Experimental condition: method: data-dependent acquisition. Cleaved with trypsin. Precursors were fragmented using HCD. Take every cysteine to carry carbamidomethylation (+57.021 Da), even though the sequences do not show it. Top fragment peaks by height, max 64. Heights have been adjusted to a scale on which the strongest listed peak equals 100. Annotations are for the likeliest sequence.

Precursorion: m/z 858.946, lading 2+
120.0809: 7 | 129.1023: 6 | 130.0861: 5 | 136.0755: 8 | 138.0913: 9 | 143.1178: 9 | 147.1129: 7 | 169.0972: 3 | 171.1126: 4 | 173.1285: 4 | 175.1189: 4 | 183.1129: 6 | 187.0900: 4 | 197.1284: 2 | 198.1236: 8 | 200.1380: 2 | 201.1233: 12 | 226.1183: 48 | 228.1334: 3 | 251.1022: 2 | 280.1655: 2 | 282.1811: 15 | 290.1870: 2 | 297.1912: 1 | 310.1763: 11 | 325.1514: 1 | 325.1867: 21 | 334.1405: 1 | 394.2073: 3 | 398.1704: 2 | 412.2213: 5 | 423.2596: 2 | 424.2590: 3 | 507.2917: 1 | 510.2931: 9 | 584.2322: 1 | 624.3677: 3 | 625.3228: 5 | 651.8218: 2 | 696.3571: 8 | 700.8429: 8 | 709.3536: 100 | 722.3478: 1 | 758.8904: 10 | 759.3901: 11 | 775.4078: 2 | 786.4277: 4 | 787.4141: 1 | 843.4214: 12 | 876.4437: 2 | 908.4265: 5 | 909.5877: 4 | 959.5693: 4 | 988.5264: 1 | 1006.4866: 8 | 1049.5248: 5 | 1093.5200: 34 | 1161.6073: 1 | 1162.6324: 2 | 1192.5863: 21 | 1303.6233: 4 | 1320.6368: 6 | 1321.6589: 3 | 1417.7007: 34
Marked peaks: 120.0809 (imm. F), 129.1023 (y1-H2O), 130.0861 (y1-NH3), 136.0755 (imm. Y), 147.1129 (y1), 173.1285 (a2), 183.1129 (b2-H2O), 197.1284 (int. VP), 198.1236 (int. PQ-CO), 200.1380 (int. QV-CO), 201.1233 (b2), 226.1183 (int. PQ), 228.1334 (int. QV), 251.1022 (int. SY), 282.1811 (b3-H2O), 310.1763 (y2), 325.1867 (int. VPQ), 334.1405 (int. FAD), 398.1704 (int. SYF), 412.2213 (int. SVPQ), 423.2596 (y3), 507.2917 (b5-H2O), 510.2931 (y4), 624.3677 (b6), 625.3228 (y5), 651.8218 (y11-H2O^2+), 696.3571 (y6), 700.8429 (y12-NH3^2+), 709.3536 (y12^2+), 722.3478 (int. PQVSYF), 758.8904 (y13^2+), 759.3901 (y13^2+ isotope), 843.4214 (y7), 1006.4866 (y8), 1093.5200 (y9), 1192.5863 (y10), 1303.6233 (y11-NH3), 1320.6368 (y11), 1417.7007 (y12)
Likeliest peptide: LSVPQVSYFADSLYK - 99%
PTMs: none
Backbone bonds with an ion: 13 of 14
Neutral mass: 1715.877 Da